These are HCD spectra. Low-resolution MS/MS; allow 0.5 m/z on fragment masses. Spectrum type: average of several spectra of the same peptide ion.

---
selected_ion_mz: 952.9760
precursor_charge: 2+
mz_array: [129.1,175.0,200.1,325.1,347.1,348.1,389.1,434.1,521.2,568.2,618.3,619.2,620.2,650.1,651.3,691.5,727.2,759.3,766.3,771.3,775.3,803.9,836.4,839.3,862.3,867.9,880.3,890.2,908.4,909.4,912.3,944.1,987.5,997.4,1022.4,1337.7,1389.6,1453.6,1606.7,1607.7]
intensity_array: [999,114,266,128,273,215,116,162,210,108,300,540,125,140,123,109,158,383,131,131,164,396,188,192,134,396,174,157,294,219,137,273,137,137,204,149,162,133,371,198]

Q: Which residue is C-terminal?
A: Lysine (K)

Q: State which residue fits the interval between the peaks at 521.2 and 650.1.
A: Between the peaks lies a gap of 128.9, matching glutamate (E), for which the residue mass is 129.0.

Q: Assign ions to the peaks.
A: y1-H2O at 129.1; y12++ at 619.2; y16++ at 803.9; y17++ at 867.9; y16 at 1606.7; y3 at 347.1; prec-H2O++ at 944.1; y5 at 521.2; y10 at 1022.4; y16 isotope at 1607.7; y8 at 836.4; y4 at 434.1; y14++ or b15-H2O++ at 727.2; y13 at 1337.7; y6 at 650.1; b15-H2O at 1453.6; b6 at 568.2

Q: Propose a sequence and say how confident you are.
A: VAKPGDTTIADSVESSAEK (confident)

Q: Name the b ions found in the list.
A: b6.

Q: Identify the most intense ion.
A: At m/z 129.1 the ion is y1-H2O, which denotes the last residue (K), charge 1+ after loss of water.